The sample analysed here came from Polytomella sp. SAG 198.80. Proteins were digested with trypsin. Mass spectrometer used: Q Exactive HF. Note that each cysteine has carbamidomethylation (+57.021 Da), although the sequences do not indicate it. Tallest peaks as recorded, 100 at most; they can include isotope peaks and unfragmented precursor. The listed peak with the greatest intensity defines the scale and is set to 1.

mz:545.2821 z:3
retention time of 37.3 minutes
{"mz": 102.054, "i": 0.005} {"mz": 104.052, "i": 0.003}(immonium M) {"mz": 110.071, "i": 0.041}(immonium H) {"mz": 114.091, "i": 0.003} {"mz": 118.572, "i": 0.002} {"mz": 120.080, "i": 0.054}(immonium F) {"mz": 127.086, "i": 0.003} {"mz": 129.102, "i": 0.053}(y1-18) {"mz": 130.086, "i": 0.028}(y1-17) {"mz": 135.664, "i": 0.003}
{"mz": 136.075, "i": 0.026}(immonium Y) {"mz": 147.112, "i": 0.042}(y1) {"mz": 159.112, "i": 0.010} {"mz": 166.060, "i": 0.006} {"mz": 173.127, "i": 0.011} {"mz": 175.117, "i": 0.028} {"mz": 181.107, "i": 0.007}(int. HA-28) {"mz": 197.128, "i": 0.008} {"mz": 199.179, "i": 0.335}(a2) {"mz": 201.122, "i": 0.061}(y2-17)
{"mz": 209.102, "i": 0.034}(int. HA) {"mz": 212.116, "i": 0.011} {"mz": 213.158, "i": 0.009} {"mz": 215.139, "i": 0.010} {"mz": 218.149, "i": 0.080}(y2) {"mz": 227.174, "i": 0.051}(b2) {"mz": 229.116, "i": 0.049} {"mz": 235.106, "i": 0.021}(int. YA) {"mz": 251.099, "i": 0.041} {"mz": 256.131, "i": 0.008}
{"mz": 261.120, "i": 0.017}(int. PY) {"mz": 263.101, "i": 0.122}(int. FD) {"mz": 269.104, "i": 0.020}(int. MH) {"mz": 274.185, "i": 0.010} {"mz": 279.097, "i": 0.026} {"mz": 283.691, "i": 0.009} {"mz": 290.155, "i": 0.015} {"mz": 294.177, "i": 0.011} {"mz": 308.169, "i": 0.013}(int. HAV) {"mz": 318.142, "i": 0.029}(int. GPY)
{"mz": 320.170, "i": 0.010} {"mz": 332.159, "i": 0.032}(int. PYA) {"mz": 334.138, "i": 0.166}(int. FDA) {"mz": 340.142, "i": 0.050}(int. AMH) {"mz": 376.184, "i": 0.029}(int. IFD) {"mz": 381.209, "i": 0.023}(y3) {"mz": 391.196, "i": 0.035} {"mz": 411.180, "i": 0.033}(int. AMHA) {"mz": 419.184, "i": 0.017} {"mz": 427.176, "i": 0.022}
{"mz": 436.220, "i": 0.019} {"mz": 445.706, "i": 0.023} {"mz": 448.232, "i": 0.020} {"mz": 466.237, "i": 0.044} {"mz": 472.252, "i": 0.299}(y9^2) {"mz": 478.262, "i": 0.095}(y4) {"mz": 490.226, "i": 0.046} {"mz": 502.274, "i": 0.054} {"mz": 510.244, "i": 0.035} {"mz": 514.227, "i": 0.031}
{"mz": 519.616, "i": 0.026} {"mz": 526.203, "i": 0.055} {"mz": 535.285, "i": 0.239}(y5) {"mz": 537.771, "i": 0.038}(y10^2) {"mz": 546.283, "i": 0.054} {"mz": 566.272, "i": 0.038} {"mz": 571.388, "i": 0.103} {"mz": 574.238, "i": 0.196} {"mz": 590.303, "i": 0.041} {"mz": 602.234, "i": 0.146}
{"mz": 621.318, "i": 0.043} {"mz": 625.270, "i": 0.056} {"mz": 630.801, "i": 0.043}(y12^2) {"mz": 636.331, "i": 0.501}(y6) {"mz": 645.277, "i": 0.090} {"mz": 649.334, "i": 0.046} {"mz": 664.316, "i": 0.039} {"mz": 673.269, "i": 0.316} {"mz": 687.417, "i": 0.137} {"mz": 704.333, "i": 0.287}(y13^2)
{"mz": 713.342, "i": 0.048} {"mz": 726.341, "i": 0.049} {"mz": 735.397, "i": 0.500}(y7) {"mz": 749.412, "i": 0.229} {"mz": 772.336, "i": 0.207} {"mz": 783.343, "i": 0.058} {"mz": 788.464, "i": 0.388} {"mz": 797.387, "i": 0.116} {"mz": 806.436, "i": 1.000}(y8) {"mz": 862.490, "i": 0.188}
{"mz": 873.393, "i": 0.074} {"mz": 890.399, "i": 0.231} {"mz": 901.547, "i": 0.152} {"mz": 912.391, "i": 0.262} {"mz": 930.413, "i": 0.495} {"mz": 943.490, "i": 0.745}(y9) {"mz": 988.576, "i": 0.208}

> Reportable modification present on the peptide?
No reportable modification.

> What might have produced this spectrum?
LIFDAMHAVTGPYAK - 0.99

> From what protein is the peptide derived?
Phosphoglucomutase (A6XGS3, Polytomella parva), residues 104 to 118.

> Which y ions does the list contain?
y1, y2, y3, y4, y5, y6, y7, y8, y9, y10, y12 and y13.